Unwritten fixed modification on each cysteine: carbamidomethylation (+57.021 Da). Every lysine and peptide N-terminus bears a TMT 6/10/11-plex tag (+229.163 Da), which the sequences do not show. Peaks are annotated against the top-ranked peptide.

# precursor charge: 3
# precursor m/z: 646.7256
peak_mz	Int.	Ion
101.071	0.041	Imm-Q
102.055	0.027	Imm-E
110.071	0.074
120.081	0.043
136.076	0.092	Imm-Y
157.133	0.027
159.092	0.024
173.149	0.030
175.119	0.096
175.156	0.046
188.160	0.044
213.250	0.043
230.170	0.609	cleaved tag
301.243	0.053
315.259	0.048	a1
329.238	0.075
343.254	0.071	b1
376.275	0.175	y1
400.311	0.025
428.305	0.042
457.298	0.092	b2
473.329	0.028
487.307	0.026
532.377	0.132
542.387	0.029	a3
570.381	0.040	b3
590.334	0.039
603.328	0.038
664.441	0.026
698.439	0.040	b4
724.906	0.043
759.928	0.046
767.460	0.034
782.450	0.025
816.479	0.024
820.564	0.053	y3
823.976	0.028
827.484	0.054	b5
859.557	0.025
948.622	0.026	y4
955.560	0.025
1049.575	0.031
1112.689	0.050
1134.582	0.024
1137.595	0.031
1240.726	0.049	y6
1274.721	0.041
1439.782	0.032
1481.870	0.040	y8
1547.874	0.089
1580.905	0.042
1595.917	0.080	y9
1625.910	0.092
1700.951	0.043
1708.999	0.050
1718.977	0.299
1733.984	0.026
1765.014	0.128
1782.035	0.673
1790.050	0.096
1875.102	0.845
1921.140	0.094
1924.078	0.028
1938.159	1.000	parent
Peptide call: LNLQEYQSKK
Certainty: fairly high, 90%
Lower-ranked matches: -
Error: -0.2 ppm | Share of listed intensity explained: 40% | Bond coverage: 8 of 9 | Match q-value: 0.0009 | Source protein: Succinate--CoA ligase [GDP-forming] subunit beta, mitochondrial (SUCLG2, Q96I99) | Position in protein: 38-47 | Observed mass: 1937.155 Da | Termini: one end was not made by the enzyme | Residues whose order the peaks leave open: S8-K9

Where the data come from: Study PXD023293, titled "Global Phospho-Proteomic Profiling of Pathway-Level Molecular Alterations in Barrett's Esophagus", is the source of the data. The sample was sourced from Homo sapiens. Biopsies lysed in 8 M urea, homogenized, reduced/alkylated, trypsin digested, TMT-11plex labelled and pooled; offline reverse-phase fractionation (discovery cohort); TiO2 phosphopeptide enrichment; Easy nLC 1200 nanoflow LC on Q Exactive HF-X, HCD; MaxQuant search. Sample conditions: material: esophageal biopsy; multiplexed: Barrett's esophagus, paired adjacent normal and non-Barrett's control biopsies. The peptides result from digestion with trypsin. The experiment used Q Exactive HF-X as its mass spectrometer. Fragment m/z values are singly charged equivalents where a charge could be assigned, and as recorded otherwise.